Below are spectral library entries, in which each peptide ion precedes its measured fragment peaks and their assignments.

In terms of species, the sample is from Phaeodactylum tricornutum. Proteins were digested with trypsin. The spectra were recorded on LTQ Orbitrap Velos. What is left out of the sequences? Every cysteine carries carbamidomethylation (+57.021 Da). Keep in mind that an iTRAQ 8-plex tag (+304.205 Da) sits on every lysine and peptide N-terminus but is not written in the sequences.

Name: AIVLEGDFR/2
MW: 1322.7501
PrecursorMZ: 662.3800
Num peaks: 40
136.076 162
219.194 250
223.200 157
305.209 213
322.187 999 y2
376.249 154 b1
417.219 105
438.277 287
451.315 810
469.762 94
470.260 226
473.762 278
522.351 390
529.793 133
534.312 96
537.787 223
564.397 140
603.325 159
611.323 513
625.350 140
643.359 291
651.394 503
667.387 135
736.362 93 y6
764.481 251
817.428 169
830.527 103 b5
833.429 160
875.547 92
902.516 125
911.545 224
930.511 117 y8-H2O
933.516 194
939.514 107
948.508 223 y8
1002.574 813 b7
1019.547 353
1046.596 113
1058.582 110
1074.564 115
Probability: 0.98